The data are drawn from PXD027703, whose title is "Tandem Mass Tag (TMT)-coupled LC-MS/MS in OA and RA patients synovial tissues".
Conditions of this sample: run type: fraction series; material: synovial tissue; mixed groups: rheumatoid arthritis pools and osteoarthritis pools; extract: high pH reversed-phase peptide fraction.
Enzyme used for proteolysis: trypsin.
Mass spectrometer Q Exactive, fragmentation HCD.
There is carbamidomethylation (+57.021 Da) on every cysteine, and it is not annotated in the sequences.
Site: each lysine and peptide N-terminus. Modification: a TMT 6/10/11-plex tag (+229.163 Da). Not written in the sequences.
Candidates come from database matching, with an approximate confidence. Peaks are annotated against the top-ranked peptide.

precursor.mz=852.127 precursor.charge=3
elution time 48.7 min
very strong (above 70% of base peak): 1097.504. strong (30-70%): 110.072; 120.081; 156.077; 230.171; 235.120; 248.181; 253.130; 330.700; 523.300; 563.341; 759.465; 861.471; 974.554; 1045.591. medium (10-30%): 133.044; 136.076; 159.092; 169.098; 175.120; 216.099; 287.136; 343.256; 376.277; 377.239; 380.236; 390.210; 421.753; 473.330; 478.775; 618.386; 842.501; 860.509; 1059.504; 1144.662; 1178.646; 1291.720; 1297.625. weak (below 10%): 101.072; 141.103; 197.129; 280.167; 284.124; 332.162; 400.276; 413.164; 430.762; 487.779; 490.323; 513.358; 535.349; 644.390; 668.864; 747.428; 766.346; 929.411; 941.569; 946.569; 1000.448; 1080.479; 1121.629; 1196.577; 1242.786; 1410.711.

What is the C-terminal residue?
It is arginine (R).

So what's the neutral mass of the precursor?
A neutral mass of 2553.359 Da follows from (m/z − 1.00728) × 3.

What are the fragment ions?
ion	m/z
y1+ +R	175.120
y3+ +SQ	390.210
y6+ +FND	766.346
y7+ +Y	929.411
y8+ +A	1000.448
y9+ +P	1097.504
y10+ +V	1196.577
y11+ +T	1297.625
y12+ +I	1410.711
b1+ +L	343.256
b2+ +G	400.276
b3+ +Y	563.341
b5+ +PV	759.465
b6+ +T	860.509
b7+ +N	974.554
b8+ +A	1045.591
b9+ +V	1144.662
y9-NH3+	1080.479
b6-H2O+	842.501
a3+	535.349
int PA-CO	141.103
int PA	169.098
int PV	197.129
int TN	216.099
int TNA	287.136
int PAY	332.162
imm(Q)	101.072
imm(F)	120.081
imm(Y)	136.076
tag ion	230.171

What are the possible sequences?
#1 LGYPVTNAVITVPAYFNDSQR | high